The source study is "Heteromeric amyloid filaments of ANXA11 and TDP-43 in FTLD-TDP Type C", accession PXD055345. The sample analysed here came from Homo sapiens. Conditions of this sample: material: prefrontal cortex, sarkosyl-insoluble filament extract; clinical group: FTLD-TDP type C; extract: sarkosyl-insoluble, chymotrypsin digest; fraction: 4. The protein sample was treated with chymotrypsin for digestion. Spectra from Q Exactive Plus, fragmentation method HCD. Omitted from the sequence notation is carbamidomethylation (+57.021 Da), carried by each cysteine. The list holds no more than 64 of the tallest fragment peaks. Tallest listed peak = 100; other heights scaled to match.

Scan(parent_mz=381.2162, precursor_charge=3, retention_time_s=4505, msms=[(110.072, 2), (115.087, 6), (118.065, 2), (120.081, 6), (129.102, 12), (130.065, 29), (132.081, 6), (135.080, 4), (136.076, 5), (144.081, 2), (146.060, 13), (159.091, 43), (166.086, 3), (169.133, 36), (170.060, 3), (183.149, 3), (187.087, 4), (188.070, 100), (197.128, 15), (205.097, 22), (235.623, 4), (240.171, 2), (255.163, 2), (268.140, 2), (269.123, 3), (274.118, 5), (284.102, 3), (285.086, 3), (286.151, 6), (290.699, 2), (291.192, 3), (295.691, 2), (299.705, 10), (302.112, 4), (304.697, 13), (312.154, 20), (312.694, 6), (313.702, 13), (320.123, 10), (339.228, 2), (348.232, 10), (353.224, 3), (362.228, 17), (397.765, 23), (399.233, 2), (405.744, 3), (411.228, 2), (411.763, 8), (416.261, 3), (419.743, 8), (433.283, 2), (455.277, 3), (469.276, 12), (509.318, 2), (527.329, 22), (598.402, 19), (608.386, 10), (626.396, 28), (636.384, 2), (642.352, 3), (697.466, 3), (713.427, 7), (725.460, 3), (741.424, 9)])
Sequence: ERIKVPVDW - almost certain
Molecular formula: C53H84N14O14; Intensity explained: 43%; Backbone bonds with an ion: 7 of 8; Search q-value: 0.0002; Precursor neutral mass: 1140.627 Da
Interpreted peaks:
159.091 imm W
187.087 y1-H2O
205.097 y1
255.163 b4-H2O 2+
268.140 b2-H2O
269.123 b2-NH3
286.151 b2
302.112 y2-H2O
304.697 b5-H2O 2+
312.154 internal PVD
313.702 b5 2+
320.123 y2
353.224 b6-H2O 2+
362.228 b6 2+
399.233 b3
411.763 b7 2+
419.743 y7-H2O 2+
469.276 b8 2+
509.318 b4-H2O
527.329 b4
598.402 a5
608.386 b5-H2O
626.396 b5